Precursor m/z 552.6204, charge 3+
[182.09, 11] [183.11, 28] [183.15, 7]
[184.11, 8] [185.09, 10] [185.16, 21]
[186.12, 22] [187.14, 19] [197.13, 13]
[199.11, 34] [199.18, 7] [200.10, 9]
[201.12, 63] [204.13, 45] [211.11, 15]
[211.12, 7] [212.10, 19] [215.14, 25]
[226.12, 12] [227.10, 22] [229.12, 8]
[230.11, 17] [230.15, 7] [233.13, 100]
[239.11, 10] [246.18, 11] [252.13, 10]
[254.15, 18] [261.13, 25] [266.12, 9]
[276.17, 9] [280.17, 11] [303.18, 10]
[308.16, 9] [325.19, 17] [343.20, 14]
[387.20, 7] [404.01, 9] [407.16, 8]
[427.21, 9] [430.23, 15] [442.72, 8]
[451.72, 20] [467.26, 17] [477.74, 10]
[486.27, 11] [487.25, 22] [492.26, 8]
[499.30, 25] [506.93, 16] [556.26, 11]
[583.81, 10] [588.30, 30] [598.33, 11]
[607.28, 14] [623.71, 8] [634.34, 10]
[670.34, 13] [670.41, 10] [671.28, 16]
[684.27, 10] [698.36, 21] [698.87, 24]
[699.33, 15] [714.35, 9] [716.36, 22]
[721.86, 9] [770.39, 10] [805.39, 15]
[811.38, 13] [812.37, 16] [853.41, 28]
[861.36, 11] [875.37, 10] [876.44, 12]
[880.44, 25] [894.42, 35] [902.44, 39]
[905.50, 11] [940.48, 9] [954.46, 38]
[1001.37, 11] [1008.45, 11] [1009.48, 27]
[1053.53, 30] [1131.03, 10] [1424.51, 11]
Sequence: M(ox)LGATLVTHQTGPEGK (0.99)
Calculated monoisotopic mass: 1654.8349 Da
Mass error: +2.7 ppm
Bonds covered: 11 of 15
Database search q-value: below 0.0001
Source protein: Succinate--CoA ligase [ADP-forming] subunit beta (sucC, Q8KFE7)
Location: 80-95
Organism: Chlorobaculum tepidum
Assignments: 186.12 y2-H2O, 197.13 b2-CH4SO, 204.13 y2, 212.10 int(GAT-H2O), 230.11 int(GAT), 233.13 a2, 254.15 b3-CH4SO, 261.13 b2, 325.19 b4-CH4SO, 343.20 int(LGAT), 427.21 y8++, 430.23 y4, 477.74 y9++, 487.25 y5, 583.81 y11++, 588.30 y6, 634.34 y12++, 698.36 y14++, 698.87 y14++ iso1, 699.33 y7-NH3, 716.36 y7, 853.41 y8, 940.48 b9, 954.46 y9, 1053.53 y10

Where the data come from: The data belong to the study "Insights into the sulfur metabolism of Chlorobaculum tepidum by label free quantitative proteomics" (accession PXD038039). Sample species: Chlorobaculum tepidum TLS. The digestion used trypsin. Ions fragmented via HCD.